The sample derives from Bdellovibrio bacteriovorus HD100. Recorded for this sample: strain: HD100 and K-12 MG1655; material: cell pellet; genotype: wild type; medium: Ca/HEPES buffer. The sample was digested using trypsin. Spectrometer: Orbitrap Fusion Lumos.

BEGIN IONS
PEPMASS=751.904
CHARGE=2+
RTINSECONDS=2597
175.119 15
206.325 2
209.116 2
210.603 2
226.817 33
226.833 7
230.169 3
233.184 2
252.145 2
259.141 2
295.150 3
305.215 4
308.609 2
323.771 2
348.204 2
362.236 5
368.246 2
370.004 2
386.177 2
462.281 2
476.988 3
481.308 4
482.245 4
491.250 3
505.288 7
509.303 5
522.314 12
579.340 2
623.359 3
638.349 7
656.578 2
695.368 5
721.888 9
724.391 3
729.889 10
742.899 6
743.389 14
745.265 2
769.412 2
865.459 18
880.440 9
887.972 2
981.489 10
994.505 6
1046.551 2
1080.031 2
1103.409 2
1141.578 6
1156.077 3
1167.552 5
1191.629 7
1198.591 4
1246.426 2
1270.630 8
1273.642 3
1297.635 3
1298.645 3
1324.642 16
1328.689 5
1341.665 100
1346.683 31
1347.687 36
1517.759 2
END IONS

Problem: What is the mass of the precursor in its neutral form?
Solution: Neutral mass = 2 × (m/z − 1.00728) = 1501.793 Da.

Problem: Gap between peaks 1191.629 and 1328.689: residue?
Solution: A gap of 137.060 fits histidine (H), residue mass 137.059.

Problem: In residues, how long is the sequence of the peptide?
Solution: 11 residues in total.

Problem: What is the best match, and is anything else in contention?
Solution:
1. (tmtpro)-GFEGGQTPLHR (prob. 0.99)

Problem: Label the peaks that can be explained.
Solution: 175.12 -> y1+, 522.31 -> y4+, 623.36 -> y5+, 865.46 -> y8+, 994.51 -> y9+, 1141.58 -> y10+, 362.24 -> b1+, 509.30 -> b2+, 638.35 -> b3+, 695.37 -> b4+, 880.44 -> b6+, 981.49 -> b7+, 1191.63 -> b9+, 1328.69 -> b10+, 295.15 -> y2-NH3+, 505.29 -> y4-NH3+, 481.31 -> a2+, 742.90 -> p-H2O++, 743.39 -> p-NH3++, 348.20 -> int(PLH), 305.22 -> tag ion